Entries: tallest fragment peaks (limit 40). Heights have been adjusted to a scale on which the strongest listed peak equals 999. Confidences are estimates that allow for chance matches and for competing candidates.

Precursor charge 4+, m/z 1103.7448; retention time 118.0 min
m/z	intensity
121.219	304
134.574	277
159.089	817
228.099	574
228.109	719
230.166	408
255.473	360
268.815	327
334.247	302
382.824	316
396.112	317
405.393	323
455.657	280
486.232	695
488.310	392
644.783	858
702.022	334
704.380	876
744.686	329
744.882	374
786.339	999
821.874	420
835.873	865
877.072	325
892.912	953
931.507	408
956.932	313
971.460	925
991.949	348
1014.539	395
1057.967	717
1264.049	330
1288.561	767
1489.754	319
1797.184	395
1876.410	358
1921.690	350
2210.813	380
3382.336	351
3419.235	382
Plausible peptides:
1. (tmt)-SRDNGPDGMEPEGVIESNWNEIVDSFDDM(ox)NLSESLLR (tentative, 60%)
Neutral mass: 4410.950 Da
Ion assignments: 488.310 y4, 704.380 y6 +SE, 931.507 y8 +NL, 971.460 b7, 486.232 b7²⁺, 1288.561 b10 +GME, 644.783 b10²⁺, 786.339 b13²⁺ +PEG, 835.873 b14²⁺ +V, 956.932 b16²⁺ +IE, 1014.539 y9-CH4SO, 159.089 Imm-W, 230.166 cleaved tag

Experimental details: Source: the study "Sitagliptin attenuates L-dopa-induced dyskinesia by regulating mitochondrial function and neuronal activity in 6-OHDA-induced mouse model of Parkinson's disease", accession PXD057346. The sample is from Mus musculus. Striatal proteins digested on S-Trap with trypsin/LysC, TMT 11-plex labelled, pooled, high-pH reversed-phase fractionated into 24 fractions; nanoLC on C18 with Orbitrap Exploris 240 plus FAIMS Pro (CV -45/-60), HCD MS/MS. Recorded for this sample: run type: fraction series; material: striatum; mixed conditions: vehicle + L-dopa and sitagliptin + L-dopa; fraction: fraction 07. Proteins were proteolysed with trypsin. Acquisition details: instrument Orbitrap Exploris 240, fragmentation HCD.